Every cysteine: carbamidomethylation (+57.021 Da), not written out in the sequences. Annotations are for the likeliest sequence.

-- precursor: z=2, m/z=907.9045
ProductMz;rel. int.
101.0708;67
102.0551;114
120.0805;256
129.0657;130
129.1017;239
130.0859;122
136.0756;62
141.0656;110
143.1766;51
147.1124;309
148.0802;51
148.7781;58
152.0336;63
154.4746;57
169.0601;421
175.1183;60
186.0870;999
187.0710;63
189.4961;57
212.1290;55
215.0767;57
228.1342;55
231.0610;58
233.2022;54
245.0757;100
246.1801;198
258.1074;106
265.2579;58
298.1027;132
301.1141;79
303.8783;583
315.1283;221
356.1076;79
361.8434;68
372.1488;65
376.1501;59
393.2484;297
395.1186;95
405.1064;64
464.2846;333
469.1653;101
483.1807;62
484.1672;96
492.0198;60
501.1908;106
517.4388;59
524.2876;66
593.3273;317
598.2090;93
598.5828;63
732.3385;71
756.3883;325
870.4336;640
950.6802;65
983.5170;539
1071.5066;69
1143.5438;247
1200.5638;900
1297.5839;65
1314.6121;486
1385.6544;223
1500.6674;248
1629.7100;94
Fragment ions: 147.1124 [y(1) +K] | 246.1801 [y(2) +V] | 393.2484 [y(3) +F] | 464.2846 [y(4) +A] | 593.3273 [y(5) +E] | 756.3883 [y(6) +Y] | 870.4336 [y(7) +N] | 983.5170 [y(8) +I] | 1143.5438 [y(9) +C] | 1200.5638 [y(10) +G] | 1314.6121 [y(11) +N] | 1385.6544 [y(12) +A] | 1500.6674 [y(13) +D] | 1629.7100 [y(14) +E] | 186.0870 [b(2) +GQ] | 315.1283 [b(3) +E] | 501.1908 [b(5) +DA] | 129.1017 [y(1)-H2O] | 130.0859 [y(1)-NH3] | 1297.5839 [y(11)-NH3] | 169.0601 [b(2)-NH3] | 298.1027 [b(3)-NH3] | 483.1807 [b(5)-H2O] | 484.1672 [b(5)-NH3] | 598.2090 [b(6)-NH3] | 187.0710 [DA internal] | 228.1342 [IN internal] | 245.0757 [ED internal] | 258.1074 [QE internal] | 301.1141 [DAN internal] | 101.0708 [imm. Q] | 102.0551 [imm. E] | 120.0805 [imm. F] | 136.0756 [imm. Y]
Assignment: GQEDANGCINYEAFVK
Confidence: confident
Monoisotopic mass: 1813.7941 Da | Share of listed intensity explained: 78% | Bonds covered: 14 of 15 | Taxon: Homo sapiens | Termini: one end was not made by the enzyme | Residues the ladder does not order: G1-Q2

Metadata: Sampled organism(s): Homo sapiens. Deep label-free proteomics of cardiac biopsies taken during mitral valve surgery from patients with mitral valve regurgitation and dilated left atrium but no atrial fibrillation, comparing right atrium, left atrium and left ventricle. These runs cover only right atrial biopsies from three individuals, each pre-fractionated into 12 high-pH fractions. Recorded for this sample: material: right atrium biopsy; clinical group: mitral valve regurgitation; fraction: 12. The proteins were cleaved with trypsin. Acquired on Q Exactive with HCD.